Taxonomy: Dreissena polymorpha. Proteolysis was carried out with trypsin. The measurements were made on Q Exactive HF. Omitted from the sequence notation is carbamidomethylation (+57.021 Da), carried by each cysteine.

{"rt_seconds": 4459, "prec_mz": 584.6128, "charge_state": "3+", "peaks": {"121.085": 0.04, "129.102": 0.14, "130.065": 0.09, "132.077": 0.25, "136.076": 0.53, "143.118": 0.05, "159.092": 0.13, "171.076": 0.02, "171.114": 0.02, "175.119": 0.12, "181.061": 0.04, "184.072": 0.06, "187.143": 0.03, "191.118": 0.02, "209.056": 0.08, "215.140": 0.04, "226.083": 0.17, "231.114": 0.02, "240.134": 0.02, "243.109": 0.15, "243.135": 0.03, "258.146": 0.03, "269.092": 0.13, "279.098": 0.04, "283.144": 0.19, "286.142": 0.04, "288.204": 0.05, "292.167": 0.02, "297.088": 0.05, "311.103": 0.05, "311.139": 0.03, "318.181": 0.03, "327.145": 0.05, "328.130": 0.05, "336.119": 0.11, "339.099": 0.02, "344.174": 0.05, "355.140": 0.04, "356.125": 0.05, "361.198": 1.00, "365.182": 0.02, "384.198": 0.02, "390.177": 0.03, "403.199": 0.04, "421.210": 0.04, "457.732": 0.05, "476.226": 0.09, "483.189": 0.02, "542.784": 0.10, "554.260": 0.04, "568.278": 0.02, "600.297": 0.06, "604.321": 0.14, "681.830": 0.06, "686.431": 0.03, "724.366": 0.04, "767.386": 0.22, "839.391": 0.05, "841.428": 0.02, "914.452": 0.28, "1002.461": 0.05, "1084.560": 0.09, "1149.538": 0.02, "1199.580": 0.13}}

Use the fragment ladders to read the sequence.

The precursor ion (m/z 584.6128, charge 3+) has a neutral mass of 1750.817 Da.

y ions read from the C-terminal end; the starting point is water plus a proton (19.018):
y1 175.119: +156.101 = R
y2 361.198: +186.079 = W
y3 476.226: +115.028 = D
y4 604.321: +128.095 = K
y5 767.386: +163.065 = Y
y6 914.452: +147.066 = F
y8 1084.560: +170.108 = perhaps A + V, or G + L/I (order unknown)
y9 1199.580: +115.020 = D
The whole peptide (MH+) lies 552.24 above the last y ion, matching a gap of unknown composition

b series (read from the N-terminus; start 1.007, a proton):
b2 243.109: +242.102 = perhaps N + Q (order unknown)
b3 390.177: +147.068 = F

Across the two ladders, b 390.177 to the complement of y 1199.580: 163.07 = Y

Reading, N- to C-terminus: [gap 242.102]FYD[gap 170.108]FYKDWR (unresolved stretches are given as masses).

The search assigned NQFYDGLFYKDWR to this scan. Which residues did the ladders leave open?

NQ accounts for the 242.102 gap (calc. 242.102).
GL accounts for the 170.108 gap (calc. 170.106).
Calculated mass 1750.810 Da; observed 1750.817 Da.

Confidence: high, 99%
Explained peaks: 175.119: y1+ +R; 361.198: y2+ +W; 476.226: y3+ +D; 604.321: y4+ +K; 767.386: y5+ +Y; 384.198: y5++; 914.452: y6+ +F; 457.732: y6++; 1084.560: y8+ +GL; 542.784: y8++; 1199.580: y9+ +D; 600.297: y9++; 681.830: y10++ +Y; 243.109: b2+ +NQ; 390.177: b3+ +F; 344.174: y2-NH3+; 226.083: b2-NH3+; 143.118: internal GL-CO; 171.114: internal GL; 279.098: internal YD; 283.144: internal FY-CO; 286.142: internal DGL; 292.167: internal YK; 311.139: internal FY; 318.181: internal GLF; 336.119: internal YDG; 483.189: internal FYDG; 554.260: internal FYKD; 136.076: immonium Y; 159.092: immonium W